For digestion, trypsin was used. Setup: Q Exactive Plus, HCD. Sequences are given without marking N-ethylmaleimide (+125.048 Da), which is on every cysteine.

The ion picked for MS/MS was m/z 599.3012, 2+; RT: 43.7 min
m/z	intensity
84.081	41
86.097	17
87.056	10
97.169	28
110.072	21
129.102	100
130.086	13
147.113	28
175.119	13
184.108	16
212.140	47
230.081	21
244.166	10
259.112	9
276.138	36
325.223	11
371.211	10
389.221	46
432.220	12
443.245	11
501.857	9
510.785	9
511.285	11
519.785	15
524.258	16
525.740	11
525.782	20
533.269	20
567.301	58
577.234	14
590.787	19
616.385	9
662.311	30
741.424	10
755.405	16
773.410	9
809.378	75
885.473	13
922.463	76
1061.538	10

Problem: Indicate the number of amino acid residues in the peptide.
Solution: Peptide length = 10 residues.

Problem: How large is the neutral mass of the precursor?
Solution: Computed: 1196.588 Da. Method: (m/z − 1.00728) × 2.

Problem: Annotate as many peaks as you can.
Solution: immonium K-NH3 84.08; immonium L/I 86.10; immonium N 87.06; y1-H2O 129.10; y1-NH3 130.09; y1 147.11; b2-CH4SO 212.14; b2-NH3 259.11; b2 276.14; b3-CH4SO 325.22; b3-H2O 371.21; b3 389.22; y4 432.22; y9++ 525.78; y5 533.27; p-CH4SO++ 567.30; p-NH3++ 590.79; y6 662.31; y7 809.38; y8 922.46

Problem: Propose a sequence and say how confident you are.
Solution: M(ox)KLFETGNNK (prob. 0.99)

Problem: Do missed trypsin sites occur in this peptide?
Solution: The missed-cleavage count is 1, with no cut after K2.